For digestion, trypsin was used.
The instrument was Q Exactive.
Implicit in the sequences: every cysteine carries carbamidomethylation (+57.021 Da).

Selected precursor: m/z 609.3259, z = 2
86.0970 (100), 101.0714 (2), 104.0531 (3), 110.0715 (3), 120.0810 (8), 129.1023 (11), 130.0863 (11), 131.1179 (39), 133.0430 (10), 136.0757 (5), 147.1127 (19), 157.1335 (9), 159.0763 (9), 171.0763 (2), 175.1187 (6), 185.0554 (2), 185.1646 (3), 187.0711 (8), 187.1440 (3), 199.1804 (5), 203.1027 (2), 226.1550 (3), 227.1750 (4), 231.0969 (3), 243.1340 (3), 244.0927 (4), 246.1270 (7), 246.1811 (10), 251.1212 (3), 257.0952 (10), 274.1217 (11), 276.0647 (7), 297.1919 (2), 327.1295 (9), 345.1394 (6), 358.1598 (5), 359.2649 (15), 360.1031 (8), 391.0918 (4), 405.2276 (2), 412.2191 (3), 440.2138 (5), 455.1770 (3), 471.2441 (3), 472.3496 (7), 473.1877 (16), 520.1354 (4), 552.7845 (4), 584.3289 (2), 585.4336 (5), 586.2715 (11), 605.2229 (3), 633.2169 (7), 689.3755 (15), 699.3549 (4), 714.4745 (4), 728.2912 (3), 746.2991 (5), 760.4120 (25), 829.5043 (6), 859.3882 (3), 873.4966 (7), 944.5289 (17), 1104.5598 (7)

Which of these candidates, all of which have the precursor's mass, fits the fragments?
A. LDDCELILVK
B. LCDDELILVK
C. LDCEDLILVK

B = LCDDELILVK.

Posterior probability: 99%
Peaks accounted for: 86.0970: Imm-L/I; 129.1023: y1-H2O; 130.0863: y1-NH3; 133.0430: Imm-C(cam); 147.1127: y1; 199.1804: int. LI-CO; 227.1750: int. LI; 243.1340: int. EL; 246.1270: a2; 246.1811: y2; 274.1217: b2; 276.0647: int. CD; 358.1598: int. DEL; 359.2649: y3; 360.1031: int. DDE; 391.0918: int. CDD; 471.2441: int. DELI; 472.3496: y4; 473.1877: int. DDEL; 520.1354: int. CDDE; 552.7845: y9²⁺; 585.4336: y5; 605.2229: a5; 633.2169: b5; 714.4745: y6; 728.2912: b6-H2O; 746.2991: b6; 829.5043: y7; 859.3882: b7; 944.5289: y8; 1104.5598: y9